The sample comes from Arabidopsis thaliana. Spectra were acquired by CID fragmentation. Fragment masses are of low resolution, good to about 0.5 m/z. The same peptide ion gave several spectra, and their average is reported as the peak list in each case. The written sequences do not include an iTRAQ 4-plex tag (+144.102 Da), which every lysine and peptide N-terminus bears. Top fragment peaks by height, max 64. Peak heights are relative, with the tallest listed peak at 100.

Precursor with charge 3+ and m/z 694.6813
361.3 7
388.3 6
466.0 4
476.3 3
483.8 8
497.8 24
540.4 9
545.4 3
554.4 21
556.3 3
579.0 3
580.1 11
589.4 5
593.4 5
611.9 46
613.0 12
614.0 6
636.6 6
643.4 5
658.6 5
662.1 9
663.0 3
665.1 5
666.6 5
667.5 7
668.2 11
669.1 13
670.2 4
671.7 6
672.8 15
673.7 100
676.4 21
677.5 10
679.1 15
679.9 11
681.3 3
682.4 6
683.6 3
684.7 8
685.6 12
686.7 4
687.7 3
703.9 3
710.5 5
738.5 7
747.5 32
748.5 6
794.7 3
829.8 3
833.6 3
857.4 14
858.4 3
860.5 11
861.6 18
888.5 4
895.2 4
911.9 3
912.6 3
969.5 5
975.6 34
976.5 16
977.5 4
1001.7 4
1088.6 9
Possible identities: {"DSYTVM[Oxidation]HLDLASLDSVR": 0.99}
Molecular formula: C86[13C]3H144N23[15N]O31S
Explained intensity: 43%
Bonds covered: 10 of 16
Residues the ladder does not order: D1-V5, S15-R17
Ion assignments:
361.3 7 y_3+
388.3 6 ?
466.0 4 ?
476.3 3 y_4+
483.8 8 ?
497.8 24 b_7++
540.4 9 ?
545.4 3 ?
554.4 21 b_8++
556.3 3 ?
579.0 3 ?
580.1 11 ?
589.4 5 y_5+
593.4 5 b_4-H2O+
611.9 46 b_9++
613.0 12 ?
614.0 6 ?
636.6 6 ?
643.4 5 ?
658.6 5 ?
662.1 9 ?
663.0 3 ?
665.1 5 ?
666.6 5 ?
667.5 7 ?
668.2 11 b_10++
669.1 13 ?
670.2 4 ?
671.7 6 ?
672.8 15 ?
673.7 100 ?
676.4 21 y_6+
677.5 10 y_6+ M+1
679.1 15 ?
679.9 11 ?
681.3 3 ?
682.4 6 ?
683.6 3 ?
684.7 8 ?
685.6 12 ?
686.7 4 ?
687.7 3 ?
703.9 3 b_11++
710.5 5 b_5+
738.5 7 ?
747.5 32 y_7+
748.5 6 y_7+ M+1
794.7 3 ?
829.8 3 ?
833.6 3 ?
857.4 14 b_6+
858.4 3 b_6+ M+1
860.5 11 y_8+
861.6 18 b_14++
888.5 4 ?
895.2 4 ?
911.9 3 ?
912.6 3 ?
969.5 5 ?
975.6 34 y_9+
976.5 16 ?
977.5 4 ?
1001.7 4 ?
1088.6 9 y_10+